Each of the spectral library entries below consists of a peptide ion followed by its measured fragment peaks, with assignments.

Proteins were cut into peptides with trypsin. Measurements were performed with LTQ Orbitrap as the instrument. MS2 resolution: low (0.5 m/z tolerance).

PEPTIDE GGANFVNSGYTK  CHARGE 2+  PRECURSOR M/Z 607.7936
260.30	6	?
273.14	2	?
278.39	2	?
301.74	2	?
310.32	2	?
330.25	4	?
331.36	6	?
348.28	13	?
411.26	4	y3
415.49	2	?
416.40	2	?
419.29	2	a5
429.62	3	?
430.29	8	b5-NH3
433.11	5	?
434.33	2	?
443.35	2	?
447.27	8	b5
461.50	6	?
468.33	5	y4
478.41	12	?
479.49	3	?
501.07	4	?
502.28	2	?
507.37	3	?
515.23	4	?
518.80	3	?
529.30	12	b6-NH3
546.29	3	b6
550.84	3	y10++
555.23	10	y5
562.54	4	?
563.47	2	?
564.67	2	?
571.24	2	?
572.28	4	?
574.98	5	?
575.66	6	?
584.29	4	?
585.24	8	?
586.64	5	?
589.46	100	?
590.40	23	?
591.22	6	?
598.35	40	?
599.13	41	precursor-H2O++
602.39	2	?
626.52	2	?
643.24	2	?
655.63	2	?
660.34	3	b7
669.52	20	y6
730.44	2	b8-NH3
768.50	30	y7
769.52	3	y7 isotope
785.48	3	?
915.60	6	y8
949.19	3	?
950.41	3	b10-NH3
967.47	4	b10
980.50	2	?
1029.68	3	y9
1050.64	2	b11-H2O
1068.79	4	?
Estimated confidence: confident